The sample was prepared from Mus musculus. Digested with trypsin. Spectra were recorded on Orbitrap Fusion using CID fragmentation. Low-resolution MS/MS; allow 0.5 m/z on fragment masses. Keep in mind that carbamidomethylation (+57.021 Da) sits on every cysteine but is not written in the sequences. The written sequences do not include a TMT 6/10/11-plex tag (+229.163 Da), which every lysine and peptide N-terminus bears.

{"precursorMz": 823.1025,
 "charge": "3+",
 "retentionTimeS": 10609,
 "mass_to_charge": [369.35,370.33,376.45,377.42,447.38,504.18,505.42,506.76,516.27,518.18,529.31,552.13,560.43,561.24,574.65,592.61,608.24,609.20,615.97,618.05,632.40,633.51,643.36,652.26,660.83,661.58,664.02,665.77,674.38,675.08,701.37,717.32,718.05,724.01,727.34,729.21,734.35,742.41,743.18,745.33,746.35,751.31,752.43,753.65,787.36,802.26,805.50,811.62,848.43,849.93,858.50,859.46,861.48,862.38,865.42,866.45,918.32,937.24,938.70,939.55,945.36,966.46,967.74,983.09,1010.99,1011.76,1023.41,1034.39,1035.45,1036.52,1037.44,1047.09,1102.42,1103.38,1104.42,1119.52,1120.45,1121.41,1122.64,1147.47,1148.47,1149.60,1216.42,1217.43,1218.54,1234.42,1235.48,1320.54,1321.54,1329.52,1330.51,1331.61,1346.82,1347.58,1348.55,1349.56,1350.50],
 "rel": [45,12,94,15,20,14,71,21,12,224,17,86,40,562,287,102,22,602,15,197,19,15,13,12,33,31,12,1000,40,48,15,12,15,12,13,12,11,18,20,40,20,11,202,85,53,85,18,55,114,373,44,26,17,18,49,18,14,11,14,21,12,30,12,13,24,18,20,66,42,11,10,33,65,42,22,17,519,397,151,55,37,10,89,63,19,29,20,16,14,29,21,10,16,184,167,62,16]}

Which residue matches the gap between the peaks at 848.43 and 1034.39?
The spacing comes out at 185.96. That corresponds to tryptophan (W), residue mass 186.08.

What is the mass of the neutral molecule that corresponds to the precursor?
From (m/z − 1.00728) × 3 we get 2466.286 Da.

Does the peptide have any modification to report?
No, there is none to report.

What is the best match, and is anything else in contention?
DIQDFWISLPGTLCSEK (confidence 99%)

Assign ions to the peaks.
| m/z | ion |
|---|---|
| 376.45 | y1 |
| 377.42 | y1 isotope |
| 505.42 | y2 |
| 552.13 | y8-H2O 2+ or y8-NH3 2+ |
| 561.24 | y8 2+ |
| 592.61 | y3 |
| 618.05 | b8 2+ |
| 660.83 | y10 2+ |
| 665.77 | b9-H2O 2+ |
| 674.38 | b9 2+ |
| 752.43 | y4 |
| 802.26 | b12 2+ |
| 848.43 | b5 |
| 858.50 | b13 2+ |
| 865.42 | y5 |
| 866.45 | y5 isotope |
| 966.46 | y6 |
| 1023.41 | y7 |
| 1034.39 | b6 |
| 1035.45 | b6 isotope |
| 1120.45 | y8 |
| 1121.41 | y8 isotope |
| 1147.47 | b7 |
| 1148.47 | b7 isotope |
| 1347.58 | b9 |
| 1348.55 | b9 isotope |

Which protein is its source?
Glypican-1 (Gpc1, Q9QZF2), residues 387 to 403.